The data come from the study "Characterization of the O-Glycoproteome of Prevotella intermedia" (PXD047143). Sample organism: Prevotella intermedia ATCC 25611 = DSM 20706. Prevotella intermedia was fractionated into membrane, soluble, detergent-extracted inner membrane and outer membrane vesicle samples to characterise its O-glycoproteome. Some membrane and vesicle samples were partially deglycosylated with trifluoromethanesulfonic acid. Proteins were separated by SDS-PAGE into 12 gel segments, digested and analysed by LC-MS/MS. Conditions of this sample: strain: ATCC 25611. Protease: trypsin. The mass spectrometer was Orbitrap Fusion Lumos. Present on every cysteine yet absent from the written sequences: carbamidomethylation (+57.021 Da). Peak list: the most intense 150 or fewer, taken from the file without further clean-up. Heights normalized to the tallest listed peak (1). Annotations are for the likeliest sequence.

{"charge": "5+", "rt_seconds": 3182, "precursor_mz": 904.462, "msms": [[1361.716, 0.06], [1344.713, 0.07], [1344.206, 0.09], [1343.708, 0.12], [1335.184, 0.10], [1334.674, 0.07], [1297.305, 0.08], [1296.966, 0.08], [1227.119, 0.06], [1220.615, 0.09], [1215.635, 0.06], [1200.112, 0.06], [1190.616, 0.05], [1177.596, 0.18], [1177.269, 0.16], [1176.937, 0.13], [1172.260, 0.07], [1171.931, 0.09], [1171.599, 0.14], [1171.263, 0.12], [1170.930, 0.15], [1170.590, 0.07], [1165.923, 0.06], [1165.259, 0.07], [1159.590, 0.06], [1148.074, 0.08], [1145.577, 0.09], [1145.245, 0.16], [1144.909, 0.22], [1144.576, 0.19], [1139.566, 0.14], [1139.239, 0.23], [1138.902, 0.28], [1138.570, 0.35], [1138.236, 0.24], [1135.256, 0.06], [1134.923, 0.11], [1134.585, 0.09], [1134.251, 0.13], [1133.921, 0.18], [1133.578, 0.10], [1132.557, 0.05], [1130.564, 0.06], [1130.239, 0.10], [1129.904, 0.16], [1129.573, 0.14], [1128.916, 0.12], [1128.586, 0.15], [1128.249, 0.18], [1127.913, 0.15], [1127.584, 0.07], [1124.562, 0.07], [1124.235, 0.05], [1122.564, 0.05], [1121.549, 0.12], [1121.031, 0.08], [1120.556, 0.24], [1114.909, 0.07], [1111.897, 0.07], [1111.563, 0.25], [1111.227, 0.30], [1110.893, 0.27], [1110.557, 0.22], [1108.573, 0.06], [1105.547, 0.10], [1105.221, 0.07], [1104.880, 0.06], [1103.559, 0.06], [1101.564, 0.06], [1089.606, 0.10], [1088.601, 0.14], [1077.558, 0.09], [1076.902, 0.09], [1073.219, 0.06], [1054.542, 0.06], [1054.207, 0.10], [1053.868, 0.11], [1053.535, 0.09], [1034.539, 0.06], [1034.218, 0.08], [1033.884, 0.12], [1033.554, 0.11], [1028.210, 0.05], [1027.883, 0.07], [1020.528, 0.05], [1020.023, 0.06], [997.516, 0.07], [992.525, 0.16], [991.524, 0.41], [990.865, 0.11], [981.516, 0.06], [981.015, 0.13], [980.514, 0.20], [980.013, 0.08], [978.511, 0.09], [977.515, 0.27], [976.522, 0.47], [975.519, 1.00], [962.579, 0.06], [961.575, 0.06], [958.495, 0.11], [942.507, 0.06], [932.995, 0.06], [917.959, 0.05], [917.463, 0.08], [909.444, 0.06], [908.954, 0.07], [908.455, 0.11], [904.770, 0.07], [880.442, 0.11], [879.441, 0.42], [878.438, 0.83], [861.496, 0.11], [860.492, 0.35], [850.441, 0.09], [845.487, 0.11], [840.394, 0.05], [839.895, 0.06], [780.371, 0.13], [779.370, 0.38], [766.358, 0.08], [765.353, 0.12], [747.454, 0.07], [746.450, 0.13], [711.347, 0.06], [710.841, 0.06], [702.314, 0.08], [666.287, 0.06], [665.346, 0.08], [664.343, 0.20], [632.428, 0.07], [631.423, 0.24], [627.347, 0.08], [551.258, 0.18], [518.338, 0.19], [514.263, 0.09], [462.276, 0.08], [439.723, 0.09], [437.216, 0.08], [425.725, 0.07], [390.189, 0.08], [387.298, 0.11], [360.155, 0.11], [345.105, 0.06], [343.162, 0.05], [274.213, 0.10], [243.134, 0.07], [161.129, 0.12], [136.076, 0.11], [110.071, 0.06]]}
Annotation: 990.865 [y26^3], 1133.578 [y30^3], 437.216 [b4], 551.258 [b5 +N], 664.343 [b6 +I], 779.370 [b7 +D], 390.189 [b7^2], 878.438 [b8 +V], 439.723 [b8^2], 991.524 [b9 +L], 1120.556 [b10 +E], 710.841 [b13^2 +GNE], 839.895 [b15-NH3^2], 850.441 [a8], 343.162 [int NID], 345.105 [int DND], 110.071 [imm H], 665.346 [b6 M+1], 711.347 [b13^2 M+1], 780.371 [b7 M+1], 840.394 [b15-NH3^2 M+1], 879.441 [b8 M+1], 880.442 [b8 M+2], 992.525 [b9 M+1], 1133.921 [y30^3 M+1], 1134.251 [y30^3 M+2], 1134.585 [y30^3 M+3]
Possible sequences: {"LGEHNIDVLEGNEQFINAAKIITHPNFNGNTLDNDIMLIK[Carbamyl]": 0.35}
Observed mass: 4517.274 Da